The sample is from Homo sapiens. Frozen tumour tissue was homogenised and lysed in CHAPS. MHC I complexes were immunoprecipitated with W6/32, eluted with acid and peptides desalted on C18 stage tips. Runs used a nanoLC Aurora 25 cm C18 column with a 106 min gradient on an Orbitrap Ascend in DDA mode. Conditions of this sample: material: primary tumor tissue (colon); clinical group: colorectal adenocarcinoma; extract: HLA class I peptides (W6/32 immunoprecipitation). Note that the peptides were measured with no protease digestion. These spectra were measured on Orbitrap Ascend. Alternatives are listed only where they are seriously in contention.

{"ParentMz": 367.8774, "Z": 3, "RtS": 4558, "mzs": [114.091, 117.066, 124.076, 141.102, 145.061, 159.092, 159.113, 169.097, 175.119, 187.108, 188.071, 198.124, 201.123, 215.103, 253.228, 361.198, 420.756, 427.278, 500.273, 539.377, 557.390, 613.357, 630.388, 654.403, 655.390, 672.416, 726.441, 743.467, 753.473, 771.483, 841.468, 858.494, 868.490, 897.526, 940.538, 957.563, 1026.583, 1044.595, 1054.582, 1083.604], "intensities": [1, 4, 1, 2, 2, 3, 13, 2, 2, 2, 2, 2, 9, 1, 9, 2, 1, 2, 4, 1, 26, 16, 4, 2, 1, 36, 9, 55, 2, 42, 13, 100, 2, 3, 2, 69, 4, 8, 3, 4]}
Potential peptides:
* GSVDILRRW (0.99)
Elemental formula: C49H80N16O13
Theoretical neutral mass: 1100.6091 Da
Share of listed intensity explained: 68%
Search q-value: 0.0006
Protein: Protein-glutamine gamma-glutamyltransferase 2 (TGM2, P21980)
Residues: 256-264
Neutral mass: 1100.610 Da
Residues whose order the peaks leave open: L6-R7
Assignments: 361.198 (y2+), 630.388 (y4+), 743.467 (y5+), 858.494 (y6+), 957.563 (y7+), 1044.595 (y8+), 145.061 (b2+), 897.526 (b8+), 500.273 (y3-NH3+), 613.357 (y4-NH3+), 726.441 (y5-NH3+), 841.468 (y6-NH3+), 940.538 (y7-NH3+), 1026.583 (y8-H2O+), 117.066 (a2+), 159.113 (int(SV-CO)), 169.097 (int(SV-H2O)), 187.108 (int(SV)), 215.103 (int(VD)), 539.377 (int(ILRR)), 159.092 (W immonium)